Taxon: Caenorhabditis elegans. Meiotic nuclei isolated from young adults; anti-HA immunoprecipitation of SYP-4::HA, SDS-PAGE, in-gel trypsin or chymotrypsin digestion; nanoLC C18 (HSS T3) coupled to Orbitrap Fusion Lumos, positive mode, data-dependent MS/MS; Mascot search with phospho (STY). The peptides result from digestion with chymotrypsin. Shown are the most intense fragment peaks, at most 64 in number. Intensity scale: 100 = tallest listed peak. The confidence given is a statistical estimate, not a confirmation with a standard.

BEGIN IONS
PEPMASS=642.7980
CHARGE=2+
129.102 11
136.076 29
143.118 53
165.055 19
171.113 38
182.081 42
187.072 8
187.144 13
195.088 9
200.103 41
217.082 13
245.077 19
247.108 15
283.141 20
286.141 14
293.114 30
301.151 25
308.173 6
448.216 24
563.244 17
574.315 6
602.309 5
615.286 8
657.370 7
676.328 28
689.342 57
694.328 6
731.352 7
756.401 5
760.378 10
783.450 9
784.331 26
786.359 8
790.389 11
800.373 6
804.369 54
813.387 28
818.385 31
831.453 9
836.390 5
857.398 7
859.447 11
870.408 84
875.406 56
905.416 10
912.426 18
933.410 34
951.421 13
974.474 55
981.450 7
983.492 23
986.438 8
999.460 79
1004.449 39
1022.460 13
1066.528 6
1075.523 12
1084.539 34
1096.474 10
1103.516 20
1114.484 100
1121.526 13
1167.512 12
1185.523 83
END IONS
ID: VADSKRAMDEY
Conf.: near certain, 99%
Close rivals: none found
Chemical formula: C53H85N15O20S; Theoretical neutral mass: 1283.5816 Da; Precursor error: -0.1 ppm; Bond coverage: 9 of 10; Protein: Inositol-3-phosphate synthase (inos-1, G5ED01); Residues: 398-408; Taxon: Caenorhabditis elegans; Measured neutral mass: 1283.581 Da
Fragment ions:
ion	m/z
imm Y	136.076
a2	143.118
b2	171.113
y1	182.081
internal AD	187.072
internal DE-28	217.082
internal DE	245.077
b3	286.141
y2-18	293.114
b6	657.370
y6	784.331
a8	831.453
b8	859.447
y7	912.426
b9	974.474
y8-18	981.450
y8	999.460
a10	1075.523
y9-18	1096.474
b10	1103.516
y9	1114.484
y10-18	1167.512
y10	1185.523